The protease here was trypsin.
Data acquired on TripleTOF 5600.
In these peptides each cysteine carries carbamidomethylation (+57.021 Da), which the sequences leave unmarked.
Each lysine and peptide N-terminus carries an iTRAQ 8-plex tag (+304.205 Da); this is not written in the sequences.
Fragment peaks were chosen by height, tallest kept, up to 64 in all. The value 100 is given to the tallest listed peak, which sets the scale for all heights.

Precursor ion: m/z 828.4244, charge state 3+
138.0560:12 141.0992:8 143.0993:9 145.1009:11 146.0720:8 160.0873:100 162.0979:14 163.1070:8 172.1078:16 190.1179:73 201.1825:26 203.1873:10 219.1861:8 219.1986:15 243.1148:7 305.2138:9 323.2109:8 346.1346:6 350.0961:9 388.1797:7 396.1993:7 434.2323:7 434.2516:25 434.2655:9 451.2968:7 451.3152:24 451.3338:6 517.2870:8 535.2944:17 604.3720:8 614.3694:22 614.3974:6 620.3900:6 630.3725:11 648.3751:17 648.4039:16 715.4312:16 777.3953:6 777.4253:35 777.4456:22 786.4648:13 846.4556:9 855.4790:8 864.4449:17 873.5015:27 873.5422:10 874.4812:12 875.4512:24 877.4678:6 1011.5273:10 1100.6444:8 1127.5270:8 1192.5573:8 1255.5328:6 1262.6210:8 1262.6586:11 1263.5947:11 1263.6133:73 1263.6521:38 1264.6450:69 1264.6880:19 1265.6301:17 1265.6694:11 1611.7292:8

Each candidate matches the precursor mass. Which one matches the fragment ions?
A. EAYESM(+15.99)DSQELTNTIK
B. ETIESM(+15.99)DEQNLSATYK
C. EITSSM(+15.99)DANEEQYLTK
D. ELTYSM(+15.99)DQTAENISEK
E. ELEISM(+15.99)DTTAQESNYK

B fits best. The b and y ions that match come to 2 for A, 11 for B, 3 for C, 3 for D and 3 for E.

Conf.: 0.99
Marked peaks: y1 (451.3152) | y2 (614.3694) | y3 (715.4312) | y4 (786.4648) | y5 (873.5015) | y7 (1100.6444) | b1 (434.2516) | b2 (535.2944) | b3 (648.3751) | b4 (777.4253) | b5 (864.4449) | y5-H2O (855.4790) | b2-H2O (517.2870) | b3-H2O (630.3725) | b5-H2O (846.4556) | a3 (620.3900)